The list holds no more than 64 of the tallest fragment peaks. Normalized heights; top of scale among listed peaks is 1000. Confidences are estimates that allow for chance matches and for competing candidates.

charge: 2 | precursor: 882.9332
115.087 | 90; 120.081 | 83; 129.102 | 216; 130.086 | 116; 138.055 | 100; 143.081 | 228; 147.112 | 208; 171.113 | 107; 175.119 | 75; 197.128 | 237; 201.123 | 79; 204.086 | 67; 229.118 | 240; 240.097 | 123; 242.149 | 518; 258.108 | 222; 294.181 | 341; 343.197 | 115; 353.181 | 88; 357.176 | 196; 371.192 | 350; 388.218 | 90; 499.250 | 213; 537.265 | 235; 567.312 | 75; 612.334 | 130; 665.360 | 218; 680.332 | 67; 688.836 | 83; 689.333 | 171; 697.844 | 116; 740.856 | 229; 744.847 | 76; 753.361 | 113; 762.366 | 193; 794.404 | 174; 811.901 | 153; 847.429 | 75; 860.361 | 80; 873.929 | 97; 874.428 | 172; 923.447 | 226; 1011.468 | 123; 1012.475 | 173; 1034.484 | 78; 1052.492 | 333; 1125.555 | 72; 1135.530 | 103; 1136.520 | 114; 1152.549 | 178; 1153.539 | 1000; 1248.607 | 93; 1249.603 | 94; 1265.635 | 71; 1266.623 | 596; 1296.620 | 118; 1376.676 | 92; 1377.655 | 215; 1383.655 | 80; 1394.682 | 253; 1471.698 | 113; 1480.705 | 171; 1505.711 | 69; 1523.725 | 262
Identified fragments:
115.09 → a2
120.08 → Imm-F
129.10 → y1-H2O
130.09 → y1-NH3
143.08 → b2
147.11 → y1
171.11 → int(AV)
201.12 → int(VE-CO)
229.12 → int(VE)
240.10 → int(EQ-H2O)
242.15 → b3
258.11 → int(EQ)
294.18 → y2
343.20 → a4
353.18 → b4-H2O
357.18 → int(VEQ)
371.19 → b4
499.25 → b5
537.27 → y4
612.33 → b6
665.36 → y5
688.84 → y11-H2O²⁺
689.33 → y11-NH3²⁺
697.84 → y11²⁺
753.36 → y12-H2O²⁺
762.37 → y12²⁺
794.40 → y6
811.90 → y13²⁺
847.43 → y14²⁺
873.93 → prec-H2O²⁺
874.43 → prec-NH3²⁺
923.45 → y7
1034.48 → y8-H2O
1052.49 → y8
1135.53 → y9-H2O
1136.52 → y9-NH3
1153.54 → y9
1248.61 → y10-H2O
1249.60 → y10-NH3
1266.62 → y10
1376.68 → y11-H2O
1377.66 → y11-NH3
1394.68 → y11
1471.70 → b13
1505.71 → y12-H2O
1523.73 → y12
Candidates, best first: {"AAVEQLTEEQ(+0.98)KNEFK": 0.99}
Chemical formula: C76H121N19O29 | Protein match: Troponin C, slow skeletal and cardiac muscles (TNNC1, P63316) | Taxon: Homo sapiens | Neutral mass: 1763.852 Da

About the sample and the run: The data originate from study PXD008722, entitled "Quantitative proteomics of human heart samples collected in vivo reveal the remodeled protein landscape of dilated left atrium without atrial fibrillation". Organism(s): Homo sapiens. The sample: material: right atrium biopsy; clinical group: mitral valve regurgitation; fraction: 2. Enzyme used for proteolysis: trypsin. MS2 spectra: HCD, acquired on Q Exactive.